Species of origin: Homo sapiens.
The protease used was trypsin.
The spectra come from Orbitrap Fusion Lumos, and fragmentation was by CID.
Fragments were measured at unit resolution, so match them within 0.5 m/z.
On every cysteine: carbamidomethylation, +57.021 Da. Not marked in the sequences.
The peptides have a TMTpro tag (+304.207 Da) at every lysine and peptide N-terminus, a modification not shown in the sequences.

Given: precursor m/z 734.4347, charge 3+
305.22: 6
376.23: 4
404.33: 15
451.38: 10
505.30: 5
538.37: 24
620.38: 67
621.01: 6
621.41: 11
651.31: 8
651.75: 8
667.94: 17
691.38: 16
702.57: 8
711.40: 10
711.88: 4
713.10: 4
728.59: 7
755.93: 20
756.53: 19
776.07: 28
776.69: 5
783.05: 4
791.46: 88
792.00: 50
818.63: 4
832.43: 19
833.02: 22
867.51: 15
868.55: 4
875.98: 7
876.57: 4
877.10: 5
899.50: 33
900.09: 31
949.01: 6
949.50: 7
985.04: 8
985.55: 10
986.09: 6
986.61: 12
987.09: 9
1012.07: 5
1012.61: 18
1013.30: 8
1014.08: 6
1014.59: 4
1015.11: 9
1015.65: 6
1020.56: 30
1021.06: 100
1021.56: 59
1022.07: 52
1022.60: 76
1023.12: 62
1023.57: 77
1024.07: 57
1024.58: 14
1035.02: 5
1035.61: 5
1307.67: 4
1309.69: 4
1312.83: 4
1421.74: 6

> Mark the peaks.
451.38 y1 | 538.37 y2 | 651.31 y3 | 867.51 y5 | 755.93 y8^2 | 791.46 y9^2 | 899.50 y11^2 | 404.33 b1 | 505.30 b2 | 620.38 b3 | 691.38 b4 | 667.94 b7^2 | 1421.74 b8 | 711.40 b8^2 | 776.07 b9^2 | 832.43 b10^2 | 875.98 b11^2 | 702.57 b8-H2O^2 | 376.23 a1 | 728.59 parent-H2O^3 | 868.55 y5 iso1

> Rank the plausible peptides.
{"VTDAPNKSEISK": "confident, 99%"}

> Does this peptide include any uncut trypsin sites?
1 missed, following K7.

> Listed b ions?
b1, b2, b3, b4, b7, b8, b9, b10 and b11.